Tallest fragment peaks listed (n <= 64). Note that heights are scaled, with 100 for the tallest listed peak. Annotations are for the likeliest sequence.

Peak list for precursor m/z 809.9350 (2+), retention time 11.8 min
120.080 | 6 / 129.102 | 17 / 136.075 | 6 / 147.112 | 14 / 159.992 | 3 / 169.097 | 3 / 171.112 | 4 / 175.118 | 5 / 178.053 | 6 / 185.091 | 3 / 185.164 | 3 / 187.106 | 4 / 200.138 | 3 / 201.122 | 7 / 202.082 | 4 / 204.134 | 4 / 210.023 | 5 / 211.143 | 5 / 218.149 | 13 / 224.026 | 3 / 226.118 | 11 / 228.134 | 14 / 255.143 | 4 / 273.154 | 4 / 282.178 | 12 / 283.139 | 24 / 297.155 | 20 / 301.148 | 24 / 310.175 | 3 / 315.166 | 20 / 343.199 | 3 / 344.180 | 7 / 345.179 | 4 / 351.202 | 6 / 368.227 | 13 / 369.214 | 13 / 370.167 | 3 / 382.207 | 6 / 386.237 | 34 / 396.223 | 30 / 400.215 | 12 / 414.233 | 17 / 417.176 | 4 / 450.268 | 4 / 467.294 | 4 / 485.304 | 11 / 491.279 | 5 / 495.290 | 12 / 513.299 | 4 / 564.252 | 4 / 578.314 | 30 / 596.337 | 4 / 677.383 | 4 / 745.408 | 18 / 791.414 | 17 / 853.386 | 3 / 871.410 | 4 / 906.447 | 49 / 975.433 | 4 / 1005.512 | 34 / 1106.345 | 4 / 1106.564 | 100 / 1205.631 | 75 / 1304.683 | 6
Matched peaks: 129.102 is y1-18, 147.112 is y1, 169.097 is int SV-18, 171.112 is b2, 187.106 is int SV, 200.138 is a3, 201.122 is y2-17, 202.082 is int GGS, 218.149 is y2, 228.134 is b3, 283.139 is int NVS-18, 297.155 is b4-18, 301.148 is int NVS, 315.166 is b4, 386.237 is y4-18, 396.223 is b5-18, 414.233 is b5, 485.304 is a6, 491.279 is y5, 495.290 is b6-18, 513.299 is b6, 578.314 is y6, 596.337 is b7-18, 677.383 is y7, 791.414 is y8, 906.447 is y9, 1005.512 is y10, 1106.564 is y11, 1205.631 is y12, 1304.683 is y13
Call: LGGSVVTVDNVSSSVAK (firm)
Error: -1.2 ppm; Matched intensity: 75%; Protein match: Multifunctional protein pyr1-3 (pyr1-3, P20054); Protein positions: 1986-2002; Observed mass: 1617.855 Da; Residues the ladder does not order: L1-G2, S13-V15

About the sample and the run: The study covers Dictyostelium discoideum and Salmonella enterica subsp. enterica serovar Typhimurium str. 14028S. Experimental condition: fraction: gel slice 3. The proteins were cleaved with trypsin. Instrument: Q Exactive, HCD.